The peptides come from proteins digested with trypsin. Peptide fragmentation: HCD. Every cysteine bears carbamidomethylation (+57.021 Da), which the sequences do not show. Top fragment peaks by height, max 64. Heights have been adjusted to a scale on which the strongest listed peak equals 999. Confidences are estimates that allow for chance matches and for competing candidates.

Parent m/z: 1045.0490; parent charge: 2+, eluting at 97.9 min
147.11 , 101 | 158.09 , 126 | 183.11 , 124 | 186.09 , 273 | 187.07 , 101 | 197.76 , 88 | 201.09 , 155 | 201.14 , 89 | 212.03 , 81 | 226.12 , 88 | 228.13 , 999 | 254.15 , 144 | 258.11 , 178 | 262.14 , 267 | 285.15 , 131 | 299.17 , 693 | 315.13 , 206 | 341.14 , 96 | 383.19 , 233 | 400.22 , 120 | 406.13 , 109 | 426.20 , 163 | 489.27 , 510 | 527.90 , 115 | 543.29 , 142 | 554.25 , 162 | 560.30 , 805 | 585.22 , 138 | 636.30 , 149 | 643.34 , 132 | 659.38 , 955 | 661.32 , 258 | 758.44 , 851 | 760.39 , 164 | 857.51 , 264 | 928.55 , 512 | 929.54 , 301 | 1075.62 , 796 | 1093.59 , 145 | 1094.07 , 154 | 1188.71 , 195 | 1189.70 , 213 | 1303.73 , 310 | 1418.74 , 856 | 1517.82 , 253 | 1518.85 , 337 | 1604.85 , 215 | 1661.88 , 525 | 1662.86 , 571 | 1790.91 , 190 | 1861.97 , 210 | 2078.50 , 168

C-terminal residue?
K = lysine.

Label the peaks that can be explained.
* 147.11 = y1
* 158.09 = NA-CO internal
* 186.09 = NA internal
* 187.07 = EG internal
* 201.09 = AE internal
* 228.13 = b2
* 258.11 = AEG internal
* 262.14 = y2
* 285.15 = VAN internal
* 299.17 = b3
* 315.13 = NAE internal
* 489.27 = y4
* 554.25 = b6-H2O
* 560.30 = y5
* 659.38 = y6
* 758.44 = y7
* 857.51 = y8
* 928.55 = y9
* 1075.62 = y10
* 1188.71 = y11
* 1303.73 = y12
* 1418.74 = y13
* 1517.82 = y14
* 1604.85 = y15
* 1661.88 = y16
* 1790.91 = y17
* 1861.97 = y18

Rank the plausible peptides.
INAEGSVDDIFAVVVANLDK 99%

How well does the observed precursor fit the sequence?
The theoretical m/z is 1045.0442, which gives an error of +4.6 ppm.

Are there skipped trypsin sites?
None were missed.